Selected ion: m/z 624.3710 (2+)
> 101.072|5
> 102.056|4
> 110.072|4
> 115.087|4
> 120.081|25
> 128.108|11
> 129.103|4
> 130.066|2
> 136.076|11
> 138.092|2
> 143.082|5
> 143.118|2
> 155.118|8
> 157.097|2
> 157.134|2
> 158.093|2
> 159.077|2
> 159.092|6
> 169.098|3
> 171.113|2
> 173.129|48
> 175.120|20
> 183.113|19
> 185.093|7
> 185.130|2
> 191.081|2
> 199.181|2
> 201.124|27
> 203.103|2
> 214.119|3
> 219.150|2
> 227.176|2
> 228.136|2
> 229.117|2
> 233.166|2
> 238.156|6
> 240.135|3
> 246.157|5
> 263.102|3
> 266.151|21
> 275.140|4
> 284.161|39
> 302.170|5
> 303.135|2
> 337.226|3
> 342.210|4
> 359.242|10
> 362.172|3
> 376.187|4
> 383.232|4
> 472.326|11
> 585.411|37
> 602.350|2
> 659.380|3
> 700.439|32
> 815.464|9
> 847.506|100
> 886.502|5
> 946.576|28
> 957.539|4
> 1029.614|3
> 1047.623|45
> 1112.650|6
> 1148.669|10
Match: VTTVFDLLLAR
Est. probability: 0.99
Mods: none
Calculated monoisotopic mass: 1246.7285 Da
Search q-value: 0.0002
Peak identities: {"imm F": 120.081, "int(LA-CO)": 157.134, "y1-NH3": 158.093, "a2": 173.129, "y1": 175.120, "b2-H2O": 183.113, "int(TT-H2O)": 185.093, "int(LA)": 185.130, "int(LL-CO)": 199.181, "b2": 201.124, "int(TT)": 203.103, "int(LL)": 227.176, "int(DL)": 229.117, "y2": 246.157, "int(FD)": 263.102, "b3-H2O": 284.161, "b3": 302.170, "y3": 359.242, "int(VFD)": 362.172, "int(FDL)": 376.187, "b4-H2O": 383.232, "y4": 472.326, "y5": 585.411, "y6": 700.439, "y7": 847.506, "y8": 946.576, "y9-H2O": 1029.614, "y9": 1047.623, "y10": 1148.669}

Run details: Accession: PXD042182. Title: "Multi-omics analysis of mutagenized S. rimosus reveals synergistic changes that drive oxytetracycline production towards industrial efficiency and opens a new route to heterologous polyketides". Organism of origin: Streptomyces rimosus subsp. rimosus. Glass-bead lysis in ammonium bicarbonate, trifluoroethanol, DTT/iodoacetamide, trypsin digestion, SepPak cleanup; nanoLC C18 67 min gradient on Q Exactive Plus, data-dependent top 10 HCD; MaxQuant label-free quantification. Conditions of this sample: material: cells. Enzymatic digestion was performed using trypsin. Multiply charged fragments may be listed at their singly charged m/z, since the data were charge-deconvoluted.